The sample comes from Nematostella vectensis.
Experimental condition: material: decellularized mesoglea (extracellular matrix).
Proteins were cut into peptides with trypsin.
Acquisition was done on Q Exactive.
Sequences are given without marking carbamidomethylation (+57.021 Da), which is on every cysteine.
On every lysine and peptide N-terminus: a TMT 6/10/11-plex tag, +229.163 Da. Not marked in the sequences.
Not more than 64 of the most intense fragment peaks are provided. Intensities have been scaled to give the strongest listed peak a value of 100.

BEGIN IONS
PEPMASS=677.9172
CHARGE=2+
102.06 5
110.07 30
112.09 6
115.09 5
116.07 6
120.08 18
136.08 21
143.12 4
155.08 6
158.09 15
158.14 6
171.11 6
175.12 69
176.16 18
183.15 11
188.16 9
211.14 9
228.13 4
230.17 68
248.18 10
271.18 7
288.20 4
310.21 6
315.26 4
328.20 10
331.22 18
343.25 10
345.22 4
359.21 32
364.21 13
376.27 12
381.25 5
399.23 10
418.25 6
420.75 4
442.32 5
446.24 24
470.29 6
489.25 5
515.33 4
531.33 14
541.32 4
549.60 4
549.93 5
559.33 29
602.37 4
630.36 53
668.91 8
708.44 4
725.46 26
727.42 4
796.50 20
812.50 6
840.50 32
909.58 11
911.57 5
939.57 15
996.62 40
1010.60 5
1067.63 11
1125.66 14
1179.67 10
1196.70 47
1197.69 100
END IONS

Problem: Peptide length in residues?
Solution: 11 residues.

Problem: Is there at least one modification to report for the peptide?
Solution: None.

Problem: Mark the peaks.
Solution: 175.12 y1 +R, 288.20 y2 +L, 345.22 y3 +G, 515.33 y5 +VA, 725.46 y7 +PL, 796.50 y8 +A, 909.58 y9 +I, 996.62 y10 +S, 359.21 b1 +E, 446.24 b2 +S, 559.33 b3 +I, 630.36 b4 +A, 727.42 b5 +P, 840.50 b6 +L, 939.57 b7 +V, 1010.60 b8 +A, 1067.63 b9 +G, 158.09 y1-NH3, 271.18 y2-NH3, 328.20 y3-NH3, 399.23 y4-NH3, 708.44 y7-NH3, 541.32 b3-H2O, 331.22 a1, 418.25 a2, 531.33 a3, 602.37 a4, 812.50 a6, 911.57 a7, 668.91 prec-H2O^2, 143.12 internal VA-CO, 171.11 internal VA, 183.15 internal PL-CO, 211.14 internal PL, 228.13 internal VAG, 310.21 internal PLV, 381.25 internal APLV, 102.06 Imm-E, 112.09 Imm-R-NH3, 230.17 whole tag

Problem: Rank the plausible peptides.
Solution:
1) ESIAPLVAGLR (0.99)